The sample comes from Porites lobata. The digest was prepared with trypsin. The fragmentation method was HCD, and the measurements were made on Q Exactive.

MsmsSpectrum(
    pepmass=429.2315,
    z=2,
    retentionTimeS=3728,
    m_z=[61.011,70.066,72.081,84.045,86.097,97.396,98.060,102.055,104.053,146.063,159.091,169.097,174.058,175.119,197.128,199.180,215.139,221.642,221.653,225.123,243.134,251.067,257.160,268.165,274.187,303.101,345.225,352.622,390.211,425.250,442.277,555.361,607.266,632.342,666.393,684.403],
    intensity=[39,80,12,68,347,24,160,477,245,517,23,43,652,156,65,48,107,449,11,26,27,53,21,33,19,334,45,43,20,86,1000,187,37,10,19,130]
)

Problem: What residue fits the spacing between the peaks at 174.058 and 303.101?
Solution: The residue mass of glutamate (E) is 129.043, which matches the gap of 129.043.

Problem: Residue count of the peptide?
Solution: Peptide length = 7 residues.

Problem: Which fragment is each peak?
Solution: 70.066 [Imm-P]; 72.081 [Imm-V]; 84.045 [Imm-E-H2O]; 86.097 [Imm-L/I]; 102.055 [Imm-E]; 104.053 [Imm-M]; 146.063 [a1]; 169.097 [internal-PA]; 174.058 [b1]; 175.119 [y1]; 215.139 [internal-EL-CO]; 221.642 [y4(2+)]; 225.123 [internal-EL-H2O]; 243.134 [internal-EL]; 257.160 [y2-NH3]; 268.165 [internal-PAV]; 274.187 [y2]; 303.101 [b2]; 345.225 [y3]; 425.250 [y4-NH3]; 442.277 [y4]; 555.361 [y5]; 666.393 [y6-H2O]; 684.403 [y6]

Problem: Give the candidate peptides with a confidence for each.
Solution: (+42.01)-MELPAVR, 99%

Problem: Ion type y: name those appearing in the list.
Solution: y1, y2, y3, y4, y5 and y6.